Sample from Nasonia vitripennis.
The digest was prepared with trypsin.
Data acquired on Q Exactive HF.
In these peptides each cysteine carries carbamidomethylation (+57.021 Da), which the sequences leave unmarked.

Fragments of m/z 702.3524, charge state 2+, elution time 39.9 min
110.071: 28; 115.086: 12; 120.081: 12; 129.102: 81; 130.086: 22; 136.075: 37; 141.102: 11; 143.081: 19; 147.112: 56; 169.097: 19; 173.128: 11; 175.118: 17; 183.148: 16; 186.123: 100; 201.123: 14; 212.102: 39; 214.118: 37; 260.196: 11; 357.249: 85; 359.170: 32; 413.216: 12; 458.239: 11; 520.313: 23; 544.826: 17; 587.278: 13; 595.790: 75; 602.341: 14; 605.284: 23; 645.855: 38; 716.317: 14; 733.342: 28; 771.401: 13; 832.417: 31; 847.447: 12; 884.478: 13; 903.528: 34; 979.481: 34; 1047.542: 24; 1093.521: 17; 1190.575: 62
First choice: NVPNFVQSEGNAK
Probability correct: 99%
Also possible: n/a
Mass error: +4.4 ppm | Bond coverage: 7 of 12 | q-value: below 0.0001 | Precursor neutral mass: 1402.690 Da | Stretches of unproven order: N1-V2, S8-A12
Identified fragments:
120.08,imm(F)
129.10,y1-H2O
130.09,y1-NH3
147.11,y1
186.12,a2
201.12,y2-NH3
212.10,internal PN
214.12,b2
359.17,internal PNF
458.24,internal VPNF
587.28,y6-H2O
595.79,y11^2
605.28,y6
716.32,y7-NH3
733.34,y7
832.42,y8
979.48,y9
1093.52,y10
1190.58,y11
Likely co-fragmented peptide: ISDGKGNVLYPIK, charge 2, m/z 702.40; its peaks: y2 260.20, y3 357.25, y4 520.31, b8 771.40, b9 884.48, y8 903.53, b10 1047.54